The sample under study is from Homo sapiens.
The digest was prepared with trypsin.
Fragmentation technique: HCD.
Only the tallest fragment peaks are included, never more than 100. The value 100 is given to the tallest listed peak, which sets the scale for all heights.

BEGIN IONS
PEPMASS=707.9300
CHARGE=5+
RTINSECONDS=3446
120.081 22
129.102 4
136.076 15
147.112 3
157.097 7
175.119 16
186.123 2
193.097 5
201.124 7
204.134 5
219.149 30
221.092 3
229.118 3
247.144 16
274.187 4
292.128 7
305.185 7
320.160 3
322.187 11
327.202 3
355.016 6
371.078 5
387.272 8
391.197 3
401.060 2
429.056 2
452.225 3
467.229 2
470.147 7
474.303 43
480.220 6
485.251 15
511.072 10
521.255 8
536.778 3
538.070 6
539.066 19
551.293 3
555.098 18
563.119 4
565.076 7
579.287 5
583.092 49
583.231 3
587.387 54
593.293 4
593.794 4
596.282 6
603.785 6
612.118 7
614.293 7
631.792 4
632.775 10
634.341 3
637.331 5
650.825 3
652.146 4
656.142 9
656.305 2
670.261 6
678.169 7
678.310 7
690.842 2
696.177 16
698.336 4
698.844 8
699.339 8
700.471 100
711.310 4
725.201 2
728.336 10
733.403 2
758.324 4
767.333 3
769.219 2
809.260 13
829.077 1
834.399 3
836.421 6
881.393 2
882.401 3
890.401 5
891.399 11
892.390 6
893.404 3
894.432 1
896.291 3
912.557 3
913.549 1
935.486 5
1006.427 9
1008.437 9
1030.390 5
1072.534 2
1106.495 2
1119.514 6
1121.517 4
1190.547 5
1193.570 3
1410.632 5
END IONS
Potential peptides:
#1 SDGFRPDYAGFEIPN[Deamidated]LFVVGYALDYNEYFR (confidence 70%)
#2 SDGFRPDYAGFEIPNLFVVGYALDYNEYFR with an M+1 precursor (confidence 20%)
Fragment ions (top candidate): {"120.081": "F immonium", "136.076": "Y immonium", "175.119": "y1", "322.187": "y2", "485.251": "y3", "596.282": "y4-H2O", "614.293": "y4", "711.310": "y5-NH3", "728.336": "y5", "882.401": "b16-NH3++", "891.399": "y6", "1006.427": "y7", "1119.514": "y8", "1190.547": "y9", "1410.632": "y11"}